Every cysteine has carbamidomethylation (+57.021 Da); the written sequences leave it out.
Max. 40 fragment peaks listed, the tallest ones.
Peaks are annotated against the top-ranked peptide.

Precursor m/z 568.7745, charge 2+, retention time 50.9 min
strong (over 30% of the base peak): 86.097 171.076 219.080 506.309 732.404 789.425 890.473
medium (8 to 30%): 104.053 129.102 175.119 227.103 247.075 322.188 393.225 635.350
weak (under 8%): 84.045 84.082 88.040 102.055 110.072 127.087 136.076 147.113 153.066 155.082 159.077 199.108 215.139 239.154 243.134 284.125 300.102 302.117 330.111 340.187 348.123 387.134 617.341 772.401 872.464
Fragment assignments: y1 +R 175.119; y2 +F 322.188; y3 +A 393.225; y4 +I 506.309; y5 +E 635.350; y6 +P 732.404; y7 +G 789.425; y8 +T 890.473; b2 +DM 247.075; b3 +T 348.123; y5-18 617.341; y7-17 772.401; y8-18 872.464; b3-18 330.111; b4-18 387.134; a1 88.040; a2 219.080; int(GP-28) 127.087; int(GP) 155.082; int(TG) 159.077; int(PE-28) 199.108; int(EI-28) 215.139; int(PE) 227.103; int(EI) 243.134; int(GPE) 284.125; int(PEI) 340.187; Imm-E-18 84.045; Imm-L/I 86.097; Imm-E 102.055; Imm-M 104.053
Call: DMTGPEIAFR
P(correct): 99%
Modifications: none
Calculated monoisotopic mass: 1135.5332 Da
Error: +1.1 ppm
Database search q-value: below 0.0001
Protein: Coatomer subunit gamma (G4V6J3)
Position in protein: 118-127
Taxon: Schistosoma mansoni
Residues the ladder does not order: D1-M2

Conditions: In terms of species, the sample is from Schistosoma mansoni. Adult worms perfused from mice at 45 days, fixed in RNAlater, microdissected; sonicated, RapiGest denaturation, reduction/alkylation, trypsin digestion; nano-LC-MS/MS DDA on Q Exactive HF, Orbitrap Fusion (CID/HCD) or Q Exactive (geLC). The sample: material: esophageal fragment; time: adult, 45 days after mouse infection. Proteins were cut into peptides with trypsin.